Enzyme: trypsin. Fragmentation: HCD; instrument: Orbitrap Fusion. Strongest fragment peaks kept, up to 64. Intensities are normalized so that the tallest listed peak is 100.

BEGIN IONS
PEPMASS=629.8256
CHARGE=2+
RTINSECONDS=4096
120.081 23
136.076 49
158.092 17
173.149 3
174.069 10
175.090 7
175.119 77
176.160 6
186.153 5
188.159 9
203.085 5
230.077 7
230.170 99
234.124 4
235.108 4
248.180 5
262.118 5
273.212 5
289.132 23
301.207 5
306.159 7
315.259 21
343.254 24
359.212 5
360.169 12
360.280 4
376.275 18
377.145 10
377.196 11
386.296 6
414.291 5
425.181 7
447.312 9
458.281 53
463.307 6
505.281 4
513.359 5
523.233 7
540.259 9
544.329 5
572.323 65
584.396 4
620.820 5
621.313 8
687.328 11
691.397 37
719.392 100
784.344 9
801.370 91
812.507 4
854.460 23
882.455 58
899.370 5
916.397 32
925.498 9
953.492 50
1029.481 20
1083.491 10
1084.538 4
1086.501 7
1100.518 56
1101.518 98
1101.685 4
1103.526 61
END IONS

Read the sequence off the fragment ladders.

The neutral mass of the precursor (m/z 629.8256, 2+) is 1257.637 Da.

y ladder, starting at 19.018 for water plus a proton, read from the C-terminus:
y1 175.119: +156.101 = R
y2 306.159: +131.040 = M
y3 377.196: +71.037 = A
y4 540.259: +163.063 = Y
y5 687.328: +147.069 = F
y6 801.370: +114.042 = N
y7 916.397: +115.027 = D
Delta mass, final y ion to intact peptide (MH+): 342.25 = L/I with the terminal +229.16

The b-ion series, read from the N-terminus, with a start of 1.007 (one proton):
b1 343.254: +342.247 = L/I with the terminal +229.16
b2 458.281: +115.027 = D
b3 572.323: +114.042 = N
b4 719.392: +147.069 = F
b5 882.455: +163.063 = Y
b6 953.492: +71.037 = A
b7 1084.538: +131.046 = M
Final b -> MH+ less water: 156.10 = R

The matching peptide is (+229.16)-LDNFYAMR; 1257.638 Da is its calculated mass. The steps do not tell L from I, so the letters chosen there are not shown by the ladders.

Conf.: high, 99%
Ion assignments: b4 (719.392); intact tag (230.170); y6 (801.370); y1 (175.119); b3 (572.323); b5 (882.455); b2 (458.281); b6 (953.492); imm(Y) (136.076); a4 (691.397); y7 (916.397); b1 (343.254); imm(F) (120.081); y2-NH3 (289.132); a5 (854.460); a1 (315.259); y1-NH3 (158.092); y3-NH3 (360.169); y5 (687.328); y3 (377.196); internal-DNF (377.145); y6-NH3 (784.344); a6 (925.498); y4 (540.259); precursor-NH3^2 (621.313); y2 (306.159); y4-NH3 (523.233); internal-DN (230.077); internal-AM-CO (175.090); internal-NFY (425.181); a3 (544.329); y4-NH3^2 (262.118); y7-NH3 (899.370); precursor-H2O^2 (620.820); internal-AM (203.085); internal-YA (235.108); b7 (1084.538)